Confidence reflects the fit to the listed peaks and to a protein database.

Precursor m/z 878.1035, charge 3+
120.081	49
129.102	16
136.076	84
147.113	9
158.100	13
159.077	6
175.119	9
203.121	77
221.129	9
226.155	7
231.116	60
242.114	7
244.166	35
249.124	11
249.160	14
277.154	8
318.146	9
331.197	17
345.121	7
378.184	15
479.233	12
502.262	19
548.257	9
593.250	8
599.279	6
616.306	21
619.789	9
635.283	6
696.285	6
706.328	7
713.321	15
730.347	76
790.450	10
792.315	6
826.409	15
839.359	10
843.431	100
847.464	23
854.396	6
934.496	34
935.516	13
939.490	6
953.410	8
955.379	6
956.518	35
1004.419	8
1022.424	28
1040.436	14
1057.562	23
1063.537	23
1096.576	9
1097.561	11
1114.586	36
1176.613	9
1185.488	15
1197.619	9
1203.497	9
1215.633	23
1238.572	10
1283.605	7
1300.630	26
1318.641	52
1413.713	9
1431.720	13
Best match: LYSQDKTGMVDFALESGGGSILSTR, probability 90%
Modifications: none | Formula: C113H182N30O40S | Theoretical neutral mass: 2631.2850 Da | Explained intensity: 21% | Backbone bonds with an ion: 7 of 24 | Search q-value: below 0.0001 | Protein match: SUN domain-containing protein 1 (SUN1, O94901) | Protein's organism: Homo sapiens | Observed mass: 2631.289 Da
Identified fragments: 120.081: imm F, 136.076: imm Y, 175.119: y1, 249.160: a2, 277.154: b2, 619.789: b11 2+, 847.464: y9, 934.496: y10, 1063.537: y11, 1176.613: y12, 1238.572: b11

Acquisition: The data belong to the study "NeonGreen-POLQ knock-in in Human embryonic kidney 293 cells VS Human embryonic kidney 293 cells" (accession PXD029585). The biological source of the sample is Homo sapiens. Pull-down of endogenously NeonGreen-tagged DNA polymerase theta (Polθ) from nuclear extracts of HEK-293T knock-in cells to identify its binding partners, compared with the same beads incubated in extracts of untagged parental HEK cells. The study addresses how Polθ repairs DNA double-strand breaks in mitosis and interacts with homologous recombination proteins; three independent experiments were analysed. Recorded for this sample: strain: HEK-293T; material: nuclear extract; extract: mNeonGreen-Trap immunoprecipitation. Peptides were generated by digestion with trypsin. Spectra were recorded on Orbitrap Exploris 480 using HCD fragmentation.